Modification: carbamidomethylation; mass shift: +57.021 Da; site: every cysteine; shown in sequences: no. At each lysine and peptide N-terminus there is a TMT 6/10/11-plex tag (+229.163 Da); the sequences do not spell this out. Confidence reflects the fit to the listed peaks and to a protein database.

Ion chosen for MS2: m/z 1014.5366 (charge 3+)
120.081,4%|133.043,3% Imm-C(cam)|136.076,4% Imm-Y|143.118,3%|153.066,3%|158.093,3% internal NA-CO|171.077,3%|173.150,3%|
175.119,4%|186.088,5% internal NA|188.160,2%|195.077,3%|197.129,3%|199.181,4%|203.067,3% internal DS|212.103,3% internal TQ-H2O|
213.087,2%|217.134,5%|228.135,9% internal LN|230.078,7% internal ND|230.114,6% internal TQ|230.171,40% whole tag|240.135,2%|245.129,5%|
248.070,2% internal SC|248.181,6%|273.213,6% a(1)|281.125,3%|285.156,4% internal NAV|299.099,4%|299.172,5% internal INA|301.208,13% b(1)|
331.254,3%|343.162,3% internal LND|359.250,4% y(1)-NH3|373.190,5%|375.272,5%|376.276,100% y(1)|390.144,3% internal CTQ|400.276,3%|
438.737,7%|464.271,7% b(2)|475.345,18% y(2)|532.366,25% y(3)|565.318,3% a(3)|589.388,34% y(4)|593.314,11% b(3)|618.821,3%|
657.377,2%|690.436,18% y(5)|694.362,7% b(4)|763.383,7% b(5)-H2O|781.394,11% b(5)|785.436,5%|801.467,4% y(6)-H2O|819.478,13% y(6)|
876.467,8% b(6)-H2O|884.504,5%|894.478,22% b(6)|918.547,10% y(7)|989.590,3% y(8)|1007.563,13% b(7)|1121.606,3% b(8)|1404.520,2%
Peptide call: AYETSLLNDSCTQIINAVETGGVK
Chance of being right: 0.99
Lower-ranked matches: none in contention
PTMs: only the fixed ones | Error: +2.9 ppm | Explained intensity: 82% | Bonds covered: 16 of 23 | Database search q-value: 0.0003 | Order not fixed by the main ion series: D9-N16

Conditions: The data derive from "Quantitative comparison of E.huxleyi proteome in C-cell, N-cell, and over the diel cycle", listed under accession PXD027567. Sample organism: Emiliania huxleyi. Proteolysis was carried out with trypsin. Instrument: Q Exactive HF; fragmentation: HCD.